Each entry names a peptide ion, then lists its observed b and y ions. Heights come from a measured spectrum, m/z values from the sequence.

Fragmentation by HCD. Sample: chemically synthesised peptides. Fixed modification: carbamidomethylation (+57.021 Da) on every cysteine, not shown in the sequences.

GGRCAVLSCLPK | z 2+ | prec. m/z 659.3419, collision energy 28
147.1128 14 y1
244.1656 100 y2
271.1513 4 b3
357.2496 7 y3
357.6894 3 b7 2+
481.2208 7 b9 2+
517.2803 3 y4
537.7628 4 b10 2+
601.2875 8 b6
604.3123 9 y5
630.8312 2 y11 2+
714.3716 10 b7
717.3964 7 y6
801.4036 6 b8
816.4648 2 y7
887.5019 3 y8
961.4342 22 b9
1047.5326 19 y9
1074.5183 92 b10

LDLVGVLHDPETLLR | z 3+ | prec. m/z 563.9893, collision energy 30
175.1190 12 y1
229.1183 54 b2
288.2030 6 y2
342.2024 24 b3
490.7616 32 y8 2+
547.3036 27 y9 2+
596.8379 7 y10 2+
625.3486 100 y11 2+
674.8828 62 y12 2+
728.4301 50 y6
731.4248 58 y13 2+
788.9383 49 y14 2+
843.4570 26 y7
980.5160 19 y8
1093.6000 11 y9

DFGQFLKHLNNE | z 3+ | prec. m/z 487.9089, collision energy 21
148.0604 10 y1
262.1034 3 y2
263.1026 13 b2
320.1241 1 b3
376.1463 1 y3
434.2378 1 y7 2+
448.1827 1 b4
489.2303 1 y4
507.7720 4 y8 2+
543.7902 1 b9 2+
571.8013 2 y9 2+
595.2511 1 b5
600.3120 100 y10 2+
600.8116 68 b10 2+
626.2892 1 y5
657.8331 15 b11 2+
673.8462 14 y11 2+
754.3842 1 y6
867.4683 1 y7
1014.5367 1 y8

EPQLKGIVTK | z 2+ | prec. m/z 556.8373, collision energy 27
147.1128 26 y1
227.1026 3 b2
248.1605 46 y2
347.2289 14 y3
355.1612 3 b3
443.7896 26 y8 2+
460.3130 3 y4
468.2453 4 b4
492.3160 100 y9 2+
517.3344 50 y5
596.3402 2 b5
645.4294 33 y6
653.3617 2 b6
758.5134 18 y7
766.4457 3 b7
865.5142 6 b8
886.5720 10 y8
966.5618 6 b9

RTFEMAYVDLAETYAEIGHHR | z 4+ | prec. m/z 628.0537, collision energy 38
175.1190 62 y1
312.1779 17 y2
410.2146 7 y7 2+
449.2368 8 y3
506.2582 47 y4
534.2671 47 b4
542.2701 16 y9 2+
619.3423 37 y5
642.3100 22 y11 2+
665.3076 44 b5
698.8521 8 y12 2+
736.3447 100 b6
748.3849 30 y6
756.3655 12 y13 2+
819.4220 51 y7
899.4080 53 b7
982.4854 36 y8
1083.5330 22 y9
1113.5034 18 b9
1212.5756 12 y10

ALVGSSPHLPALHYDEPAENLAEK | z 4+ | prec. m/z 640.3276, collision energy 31
147.1128 18 y1
185.1284 95 b2
276.1554 12 y2
284.1969 9 b3
347.1925 8 y3
436.2296 8 y8 2+
460.2766 3 y4
520.2719 3 b15 3+
574.3195 4 y5
612.3351 7 b7
649.6584 6 y17 3+
682.0093 31 y18 3+
708.3255 14 y12 2+
711.0200 5 y19 3+
740.0307 4 y20 3+
759.0378 62 y21 3+
774.3992 5 y7
792.0607 100 y22 3+
844.4255 8 b16 2+
848.9125 35 y15 2+
862.4781 4 b9
871.4520 33 y8
905.4545 12 y16 2+
959.5309 14 b10
973.9839 6 y17 2+
1000.4946 11 y9
1022.5104 8 y18 2+
1115.5215 19 y10
1278.5848 13 y11

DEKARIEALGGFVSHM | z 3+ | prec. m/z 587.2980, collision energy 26
150.0583 31 y1
245.0768 30 b2
287.1172 40 y2
300.6586 4 b5 2+
310.6467 11 y5 2+
339.1574 3 y6 2+
357.2007 7 b6 2+
367.6682 8 y7 2+
373.1718 3 b3
374.1493 34 y3
421.7220 33 b7 2+
424.2102 15 y8 2+
444.2089 3 b4
457.2405 50 b8 2+
459.7287 3 y9 2+
473.2177 26 y4
513.7825 100 b9 2+
542.2933 33 b10 2+
570.8040 19 b11 2+
600.3100 2 b5
620.2861 13 y5
644.3383 22 b12 2+
658.8427 9 y12 2+
677.3076 32 y6
693.8724 16 b13 2+
694.3612 65 y13 2+
713.3940 2 b6
734.3290 100 y7
737.3884 32 b14 2+
758.4086 48 y14 2+
805.9179 8 b15 2+
842.4366 6 b7
847.4131 11 y8
913.4738 14 b8
918.4502 9 y9
1026.5579 6 b9
1083.5793 2 b10
1140.6007 2 b11

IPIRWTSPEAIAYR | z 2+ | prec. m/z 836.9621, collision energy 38
175.1190 100 y1
211.1441 56 b2
324.2282 5 b3
338.1823 17 y2
409.2194 16 y3
480.3293 30 b4
540.7955 18 b9 2+
576.3140 27 b10 2+
593.3406 46 y5
675.3517 13 y11 2+
722.3832 4 y6
780.4201 15 y13 2+
819.4359 64 y7
854.4883 21 b7
906.4680 49 y8
1007.5156 60 y9
1080.5836 42 b9
1151.6207 41 b10
1193.5950 72 y10
1264.7048 7 b11
1335.7419 16 b12
1498.8053 6 b13

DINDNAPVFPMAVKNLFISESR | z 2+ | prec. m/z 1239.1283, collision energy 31
175.1190 11 y1
262.1510 13 y2
343.1612 6 b3
478.2256 16 y4
572.2311 10 b5
591.3097 12 y5
643.2682 53 b6
738.3781 15 y6
740.3210 6 b7
746.4030 28 y13 2+
819.9373 27 y14 2+
839.3893 7 b8
917.9979 100 y16 2+
953.5164 9 y17 2+
965.5051 18 y8
986.4578 9 b9
1010.5378 20 y18 2+
1093.6000 21 y9
1181.6149 7 y21 2+
1192.6685 12 y10
1263.7056 10 y11
1491.7988 95 y13
1638.8672 33 y14
1834.9884 52 y16

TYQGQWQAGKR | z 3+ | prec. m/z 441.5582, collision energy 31
175.1190 46 y1
216.1399 7 y4 2+
265.1183 34 b2
280.1692 5 y5 2+
303.2139 5 y2
360.2354 46 y3
373.2088 26 y6 2+
393.1768 6 b3
431.2725 100 y4
437.2381 10 y7 2+
465.7488 98 y8 2+
529.7781 76 y9 2+
559.3311 65 y5
611.3098 28 y10 2+
745.4104 69 y6
873.4689 15 y7
930.4904 26 y8

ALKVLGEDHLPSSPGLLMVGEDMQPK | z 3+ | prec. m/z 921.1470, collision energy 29
147.1128 16 y1
185.1284 15 b2
244.1656 75 y2
412.2918 45 b4
482.2665 23 b9 2+
503.2646 18 y4
525.3759 17 b5
538.8086 16 b10 2+
618.2916 16 y5
659.3307 9 y12 2+
674.3670 15 b13 2+
707.8571 39 y13 2+
751.4041 32 b15 2+
804.3557 100 y7
807.9461 56 b16 2+
843.4155 28 y16 2+
864.4882 65 b17 2+
903.4241 93 y8
930.0084 22 b18 2+
963.5258 12 b9
979.5426 19 b19 2+
1034.4645 70 y9
1076.6099 57 b10
1119.0325 21 y21 2+
1147.5486 46 y10
1175.5745 16 y22 2+
1225.1088 17 y23 2+
1260.6327 22 y11
1317.6542 16 y12
1347.7267 19 b13
1414.7069 25 y13
1685.8237 22 y16

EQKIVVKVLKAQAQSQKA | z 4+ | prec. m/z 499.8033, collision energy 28
218.1499 2 y2
258.1085 6 b2
391.2313 2 y11 3+
413.2633 2 b7 2+
433.9296 11 y12 3+
455.6256 2 b12 3+
466.9524 8 y13 3+
480.2671 9 y9 2+
499.2875 100 b4
536.8091 23 y10 2+
537.6699 7 y15 3+
551.0016 2 b15 3+
580.3682 34 y16 3+
586.3433 35 y11 2+
598.3559 8 b5
632.3362 8 y6
650.3908 24 y12 2+
699.9250 5 y13 2+
831.4319 3 y8
959.5269 2 y9

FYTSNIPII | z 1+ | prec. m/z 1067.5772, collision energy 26
311.1390 6 b2
342.2387 36 y3
412.1867 6 b3
455.3228 7 y4
613.2617 24 b5
726.3457 100 b6
823.3985 4 b7
936.4825 7 b8